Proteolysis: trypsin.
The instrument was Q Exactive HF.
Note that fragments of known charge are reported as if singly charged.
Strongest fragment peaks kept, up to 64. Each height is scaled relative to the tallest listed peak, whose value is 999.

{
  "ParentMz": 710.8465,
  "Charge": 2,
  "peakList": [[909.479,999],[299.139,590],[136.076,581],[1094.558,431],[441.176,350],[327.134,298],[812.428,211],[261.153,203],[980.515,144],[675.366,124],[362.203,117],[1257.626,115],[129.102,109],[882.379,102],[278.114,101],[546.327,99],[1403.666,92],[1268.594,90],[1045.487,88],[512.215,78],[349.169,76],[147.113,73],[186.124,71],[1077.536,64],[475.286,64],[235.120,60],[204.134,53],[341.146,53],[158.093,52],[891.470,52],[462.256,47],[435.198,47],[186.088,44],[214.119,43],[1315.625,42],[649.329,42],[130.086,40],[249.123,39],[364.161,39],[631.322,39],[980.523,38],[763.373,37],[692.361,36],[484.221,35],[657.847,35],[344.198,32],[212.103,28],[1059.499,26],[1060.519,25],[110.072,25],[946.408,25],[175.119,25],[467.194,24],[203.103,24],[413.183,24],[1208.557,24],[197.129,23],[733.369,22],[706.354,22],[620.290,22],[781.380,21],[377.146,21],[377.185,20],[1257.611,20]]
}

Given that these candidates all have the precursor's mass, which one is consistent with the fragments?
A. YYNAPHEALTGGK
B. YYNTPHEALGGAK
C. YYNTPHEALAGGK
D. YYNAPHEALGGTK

A
Matched b and y ions: 17 for A, 6 for B, 8 for C and 15 for D.

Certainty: confident, 99%
Ion assignments:
mz,ion
110.07,Imm-H
129.10,y1-H2O
130.09,y1-NH3
136.08,Imm-Y
147.11,y1
158.09,int NA-CO
186.09,int NA
186.12,y2-H2O
204.13,y2
235.12,int PH
261.15,y3
278.11,int YN
299.14,a2
327.13,b2
362.20,y4
364.16,int PHE
413.18,a3
435.20,int APHE
441.18,b3
475.29,y5
484.22,a4
512.22,b4
546.33,y6
649.33,int PHEALT
675.37,y7
812.43,y8
891.47,y9-H2O
909.48,y9
946.41,b8
980.52,y10
1059.50,b9
1077.54,y11-NH3
1094.56,y11
1257.63,y12